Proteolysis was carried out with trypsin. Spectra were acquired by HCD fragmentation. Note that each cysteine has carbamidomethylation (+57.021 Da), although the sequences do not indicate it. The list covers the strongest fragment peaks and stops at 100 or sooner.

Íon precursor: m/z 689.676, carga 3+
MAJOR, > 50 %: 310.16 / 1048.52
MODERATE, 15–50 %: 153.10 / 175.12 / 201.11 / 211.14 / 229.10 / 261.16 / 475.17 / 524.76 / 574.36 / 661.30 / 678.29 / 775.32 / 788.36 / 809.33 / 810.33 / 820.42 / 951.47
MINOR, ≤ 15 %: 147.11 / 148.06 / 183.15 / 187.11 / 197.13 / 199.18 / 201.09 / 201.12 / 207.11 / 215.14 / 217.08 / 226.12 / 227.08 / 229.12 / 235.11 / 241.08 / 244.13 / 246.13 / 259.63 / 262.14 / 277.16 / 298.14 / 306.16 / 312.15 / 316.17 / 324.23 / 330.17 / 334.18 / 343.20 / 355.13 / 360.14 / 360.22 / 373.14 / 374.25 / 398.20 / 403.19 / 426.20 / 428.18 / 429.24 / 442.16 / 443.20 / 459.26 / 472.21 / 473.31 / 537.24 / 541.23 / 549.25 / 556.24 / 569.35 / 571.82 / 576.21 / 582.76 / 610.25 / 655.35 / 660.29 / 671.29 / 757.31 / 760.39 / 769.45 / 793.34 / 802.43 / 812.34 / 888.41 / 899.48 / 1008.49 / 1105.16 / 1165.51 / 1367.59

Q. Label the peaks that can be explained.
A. {"1048.52": "y9+", "524.76": "y9++", "820.42": "y7+", "951.47": "y8+", "475.17": "int. PMMD", "261.16": "y2+", "775.32": "b8-H2O+", "574.36": "y5+", "324.23": "int. ILP", "373.14": "int. EGAD", "147.11": "y1+", "360.22": "y3+", "576.21": "int. PMMDT", "360.14": "int. PMM", "244.13": "y2-NH3+", "316.17": "b3-H2O+", "312.15": "int. DTL-H2O", "888.41": "b9-H2O+", "793.34": "b8+", "235.11": "b2+", "473.31": "y4+", "429.24": "int. DSIL", "330.17": "int. DTL", "343.20": "y3-NH3+", "207.11": "a2+", "334.18": "b3+"}

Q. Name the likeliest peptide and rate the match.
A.
- FSVEGADSILPMMDTLVNK | 99%